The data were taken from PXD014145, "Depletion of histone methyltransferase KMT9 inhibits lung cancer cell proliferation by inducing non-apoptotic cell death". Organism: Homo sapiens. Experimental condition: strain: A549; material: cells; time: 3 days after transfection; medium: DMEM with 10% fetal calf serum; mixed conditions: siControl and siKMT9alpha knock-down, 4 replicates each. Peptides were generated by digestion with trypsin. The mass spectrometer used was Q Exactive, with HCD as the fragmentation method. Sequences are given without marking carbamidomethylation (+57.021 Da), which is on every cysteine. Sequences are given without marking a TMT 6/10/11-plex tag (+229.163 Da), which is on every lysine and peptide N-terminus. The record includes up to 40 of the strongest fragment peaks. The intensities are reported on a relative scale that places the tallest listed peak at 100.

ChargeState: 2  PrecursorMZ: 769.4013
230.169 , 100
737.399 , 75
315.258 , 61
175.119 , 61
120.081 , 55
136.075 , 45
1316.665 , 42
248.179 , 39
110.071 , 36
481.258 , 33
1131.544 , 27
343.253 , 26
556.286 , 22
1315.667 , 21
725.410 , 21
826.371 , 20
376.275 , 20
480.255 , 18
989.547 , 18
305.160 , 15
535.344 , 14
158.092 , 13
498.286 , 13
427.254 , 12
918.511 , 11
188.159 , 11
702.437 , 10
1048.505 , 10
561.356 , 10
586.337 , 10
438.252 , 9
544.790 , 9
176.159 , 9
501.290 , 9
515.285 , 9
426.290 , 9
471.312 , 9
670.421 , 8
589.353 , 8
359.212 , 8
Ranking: {"IM(ox)YLSEAYFR": "highly likely"}
Formula: C69[13C]4H109N14[15N]O19S; Explained intensity: 59%; Cleavages seen: 4 of 9; Source protein: Sulfide:quinone oxidoreductase, mitochondrial (SQOR, Q9Y6N5); Species: Homo sapiens; Observed mass: 1536.788 Da
Peak labels: 120.081 -> imm F, 136.075 -> imm Y, 158.092 -> y1-NH3+, 175.119 -> y1+, 230.169 -> tag ion, 305.160 -> y2-NH3+, 315.258 -> a1+, 343.253 -> b1+, 426.290 -> b2-CH4SO+, 556.286 -> y4+, 589.353 -> b3-CH4SO+, 702.437 -> b4-CH4SO+, 737.399 -> precursor-CH4SO++, 918.511 -> b6-CH4SO+, 989.547 -> b7-CH4SO+, 1048.505 -> y8+, 1131.544 -> y9-CH4SO+